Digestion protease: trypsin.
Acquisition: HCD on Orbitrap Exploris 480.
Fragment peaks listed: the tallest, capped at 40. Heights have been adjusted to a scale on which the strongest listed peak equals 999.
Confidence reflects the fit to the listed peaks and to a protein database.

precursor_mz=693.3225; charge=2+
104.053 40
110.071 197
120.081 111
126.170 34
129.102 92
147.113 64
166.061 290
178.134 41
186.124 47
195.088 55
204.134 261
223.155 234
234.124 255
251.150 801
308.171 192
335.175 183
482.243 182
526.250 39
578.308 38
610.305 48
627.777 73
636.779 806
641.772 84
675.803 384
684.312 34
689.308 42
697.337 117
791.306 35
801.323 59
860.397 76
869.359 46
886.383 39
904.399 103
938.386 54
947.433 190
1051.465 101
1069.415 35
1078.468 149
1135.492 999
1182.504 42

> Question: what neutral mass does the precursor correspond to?
1384.630 Da, where the mass equals 2 times (m/z − 1.00728).

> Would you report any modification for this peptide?
No modification to report.

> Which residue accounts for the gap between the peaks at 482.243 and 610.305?
The peaks are 128.062 apart, matching glutamine (Q) with residue mass 128.059.

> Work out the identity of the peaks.
147.113 y1, 204.134 y2, 335.175 y3, 482.243 y4, 610.305 y5, 697.337 y6, 860.397 y7, 947.433 y8, 1078.468 y9, 1135.492 y10, 636.779 y11^2, 251.150 b2, 308.171 b3, 526.250 b5, 689.308 b6, 904.399 b8, 1051.465 b9, 1182.504 b10, 129.102 y1-H2O, 186.124 y2-H2O, 627.777 y11-H2O^2, 886.383 b8-H2O, 223.155 a2, 684.312 precursor-H2O^2, 195.088 int(HG), 104.053 Imm-M, 110.071 Imm-H, 120.081 Imm-F

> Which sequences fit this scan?
LHGMSYSQFMGK
Match probability: 0.99

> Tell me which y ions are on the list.
y1, y2, y3, y4, y5, y6, y7, y8, y9, y10 and y11.

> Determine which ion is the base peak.
The identity of the m/z 1135.492 peak is y10: the last 10 residues (GMSYSQFMGK), charge 1+.

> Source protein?
Large ribosomal subunit protein bL20 (rplT, F0RHF5, Cellulophaga lytica), residues 71 to 82.

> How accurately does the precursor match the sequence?
+2.6 ppm, based on a calculated m/z of 693.3207.